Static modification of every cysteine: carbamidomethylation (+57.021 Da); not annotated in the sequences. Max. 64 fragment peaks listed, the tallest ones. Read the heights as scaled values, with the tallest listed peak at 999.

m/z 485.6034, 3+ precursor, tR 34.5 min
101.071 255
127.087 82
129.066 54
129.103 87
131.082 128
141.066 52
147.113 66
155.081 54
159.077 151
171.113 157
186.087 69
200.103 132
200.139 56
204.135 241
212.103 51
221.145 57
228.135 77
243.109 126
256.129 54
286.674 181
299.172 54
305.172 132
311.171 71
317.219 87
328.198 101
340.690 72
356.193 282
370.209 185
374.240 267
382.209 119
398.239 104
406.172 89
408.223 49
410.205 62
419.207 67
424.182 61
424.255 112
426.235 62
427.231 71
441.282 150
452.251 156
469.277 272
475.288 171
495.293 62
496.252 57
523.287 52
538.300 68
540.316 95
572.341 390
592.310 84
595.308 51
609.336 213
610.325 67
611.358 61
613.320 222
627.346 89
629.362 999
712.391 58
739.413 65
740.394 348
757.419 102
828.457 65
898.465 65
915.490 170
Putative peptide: LGANIASAQGPTGLGK
Match confidence: very high
PTMs: none
Monoisotopic mass: 1453.7889 Da
Precursor mass error: -0.4 ppm
Explained intensity: 79%
Taxon: Synechocystis sp.
Precursor neutral mass: 1453.788 Da
Matched peaks: y1 at 147.113; y2 at 204.135; y3 at 317.219; y4 at 374.240; y5 at 475.288; y6 at 572.341; y6++ at 286.674; y7 at 629.362; y8 at 757.419; y9 at 828.457; y10 at 915.490; b2 at 171.113; b4 at 356.193; b5 at 469.277; b6 at 540.316; b7 at 627.346; y1-H2O at 129.103; y8-H2O at 739.413; y8-NH3 at 740.394; y8-H2O++ at 370.209; y10-NH3 at 898.465; b5-NH3 at 452.251; b6-NH3 at 523.287; b7-H2O at 609.336; b7-NH3 at 610.325; a4 at 328.198; a5 at 441.282; int. GP-CO at 127.087; int. GA at 129.066; int. AS-CO at 131.082; int. AS-H2O at 141.066; int. GP at 155.081; int. AS at 159.077; int. AN at 186.087; int. AQ at 200.103; int. NI-CO at 200.139; int. NI at 228.135; int. GAN at 243.109; int. GPT at 256.129; int. ANI at 299.172; int. PTGLG at 426.235; imm Q at 101.071

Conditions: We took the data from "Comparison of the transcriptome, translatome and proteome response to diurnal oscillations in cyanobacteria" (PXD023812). Sample from Synechocystis sp. PCC 6803 substr. GT-I. Sample details: strain: PCC 6803 substrain GT-I; material: cells; medium: BG-11; setting: turbidostat photobioreactor, artificial day-night light regime, 7% CO2. The proteins underwent trypsin digestion. Which instrument and fragmentation? Q Exactive HF and HCD.